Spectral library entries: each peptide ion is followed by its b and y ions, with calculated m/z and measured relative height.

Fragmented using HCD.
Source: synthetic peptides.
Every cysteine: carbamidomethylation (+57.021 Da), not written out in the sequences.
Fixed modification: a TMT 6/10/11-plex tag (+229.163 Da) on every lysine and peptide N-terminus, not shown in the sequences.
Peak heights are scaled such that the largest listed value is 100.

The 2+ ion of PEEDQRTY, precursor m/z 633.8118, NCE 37
  182.08 / 13 "y1"
  283.13 / 6 "y2"
  456.27 / 10 "b2"
  492.75 / 9 "b6²⁺"
  567.29 / 100 "y4"
  585.31 / 17 "b3"
  682.32 / 9 "y5"
  700.34 / 97 "b4"
  811.36 / 9 "y6"
  828.39 / 11 "b5"

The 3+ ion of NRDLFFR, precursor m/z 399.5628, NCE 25
  175.12 / 45 "y1"
  235.13 / 8 "y3²⁺"
  250.66 / 29 "b2²⁺"
  291.67 / 3 "y4²⁺"
  308.17 / 100 "b3²⁺"
  322.19 / 48 "y2"
  344.21 / 8 "b1"
  364.72 / 18 "b4²⁺"
  427.24 / 3 "y6²⁺"
  438.25 / 62 "b5²⁺"
  469.26 / 88 "y3"
  511.78 / 63 "b6²⁺"
  582.34 / 58 "y4"
  697.37 / 26 "y5"
  728.43 / 2 "b4"
  875.49 / 6 "b5"

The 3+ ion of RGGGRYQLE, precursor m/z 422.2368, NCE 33
  148.06 / 39 "y1"
  193.64 / 12 "b1²⁺"
  261.14 / 12 "y2"
  357.22 / 10 "b5²⁺"
  438.75 / 100 "b6²⁺"
  502.78 / 16 "b7²⁺"
  559.33 / 4 "b8²⁺"
  879.43 / 7 "y8"

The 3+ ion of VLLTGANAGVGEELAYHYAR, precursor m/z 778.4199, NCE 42
  175.12 / 33 "y1"
  246.16 / 18 "y2"
  273.64 / 11 "y4²⁺"
  329.24 / 61 "b1"
  355.17 / 5 "y5²⁺"
  390.69 / 2 "y6²⁺"
  409.22 / 33 "y3"
  442.32 / 100 "b2"
  546.28 / 35 "y4"
  555.41 / 93 "b3"
  656.45 / 50 "b4"
  709.34 / 33 "y5"
  713.48 / 88 "b5"
  780.38 / 37 "y6"
  784.51 / 66 "b6"
  893.46 / 26 "y7"
  898.56 / 30 "b7"
  969.59 / 12 "b8"
  1022.51 / 17 "y8"
  1026.61 / 24 "b9"
  1125.68 / 2 "b10"
  1151.55 / 7 "y9"
  1208.57 / 36 "y10"
  1307.64 / 5 "y11"
  1364.66 / 8 "y12"
  1435.70 / 2 "y13"

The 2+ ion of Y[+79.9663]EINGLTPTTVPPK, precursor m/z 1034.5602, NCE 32
  376.28 / 22 "y1"
  473.20 / 3 "b1"
  473.33 / 8 "y2"
  570.38 / 100 "y3"
  602.24 / 5 "b2"
  669.45 / 4 "y4"
  715.33 / 7 "b3"
  770.50 / 1 "y5"
  829.37 / 6 "b4"
  886.39 / 3 "b5"
  968.60 / 12 "y7"
  999.47 / 11 "b6"
  1069.65 / 4 "y8"
  1100.52 / 10 "b7"
  1239.75 / 3 "y10"
  1353.79 / 2 "y11"
  1498.74 / 5 "b11"

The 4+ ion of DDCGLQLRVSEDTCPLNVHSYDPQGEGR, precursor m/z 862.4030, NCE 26
  573.25 / 20 "y10²⁺"
  643.32 / 100 "y6"
  843.73 / 20 "y22³⁺"
  939.93 / 40 "b14²⁺"
  1008.44 / 20 "y9"

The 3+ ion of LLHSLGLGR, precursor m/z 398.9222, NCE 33
  175.12 / 10 "y1"
  232.14 / 5 "y2"
  297.20 / 45 "b3²⁺"
  340.72 / 27 "b4²⁺"
  343.25 / 41 "b1"
  345.22 / 6 "y3"
  370.21 / 4 "y7²⁺"
  397.26 / 1 "b5²⁺"
  402.25 / 71 "y4"
  425.77 / 5 "b6²⁺"
  456.34 / 100 "b2"
  510.82 / 2 "b8²⁺"
  515.33 / 30 "y5"
  593.40 / 6 "b3"
  602.36 / 42 "y6"
  680.43 / 2 "b4"
  739.42 / 1 "y7"

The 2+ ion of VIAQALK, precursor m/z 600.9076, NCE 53
  329.24 / 100 "b1"
  376.28 / 30 "y1"
  442.32 / 39 "b2"
  489.36 / 12 "y2"
  513.36 / 24 "b3"
  560.40 / 7 "y3"
  641.42 / 15 "b4"
  688.46 / 2 "y4"
  712.46 / 3 "b5"
  759.49 / 2 "y5"